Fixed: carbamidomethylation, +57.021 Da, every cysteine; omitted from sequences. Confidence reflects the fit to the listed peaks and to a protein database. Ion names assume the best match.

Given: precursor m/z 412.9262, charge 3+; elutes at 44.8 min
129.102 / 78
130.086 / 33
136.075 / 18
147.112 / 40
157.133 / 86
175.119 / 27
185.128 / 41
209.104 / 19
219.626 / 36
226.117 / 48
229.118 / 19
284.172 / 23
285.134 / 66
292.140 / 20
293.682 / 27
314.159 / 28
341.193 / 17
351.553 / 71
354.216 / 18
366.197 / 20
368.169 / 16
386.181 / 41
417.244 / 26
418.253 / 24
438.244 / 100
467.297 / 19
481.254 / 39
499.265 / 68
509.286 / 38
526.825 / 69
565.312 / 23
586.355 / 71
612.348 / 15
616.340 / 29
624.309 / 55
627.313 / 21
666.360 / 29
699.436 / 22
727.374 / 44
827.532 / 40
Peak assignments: [(157.133, "a2"), (129.102, "y1-H2O"), (351.553, "y10(3+)"), (586.355, "y6"), (526.825, "y10(2+)"), (226.117, "internal PAG"), (185.128, "b2"), (147.112, "y1"), (827.532, "y8"), (130.086, "y1-NH3"), (293.682, "y6(2+)"), (699.436, "y7"), (467.297, "internal PQKL")]
Best match: LAPQKLPAGTLK (high)
Error: -2.7 ppm; Bond coverage: 5 of 11; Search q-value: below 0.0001; Protein: Pseudouridylate synthase RPUSD4, mitochondrial (Rpusd4, G3HFJ7); Measured neutral mass: 1235.757 Da
Probably co-isolated: HFTILDAPGHK (3+), giving y2 284.172, b2 285.134, y3 341.193, b3 386.181, y4 438.244, b4 499.265, b5 612.348, y6 624.309, b6 727.374

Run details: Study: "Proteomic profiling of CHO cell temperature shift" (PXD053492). Species sampled: Cricetulus griseus. The sample: strain: CHO-K1 (monoclonal antibody producing); material: cells; medium: SFM-II; treatment: temperature shift to 31 °C. Proteolysis: trypsin. Instrument and fragmentation method: Orbitrap Eclipse, HCD.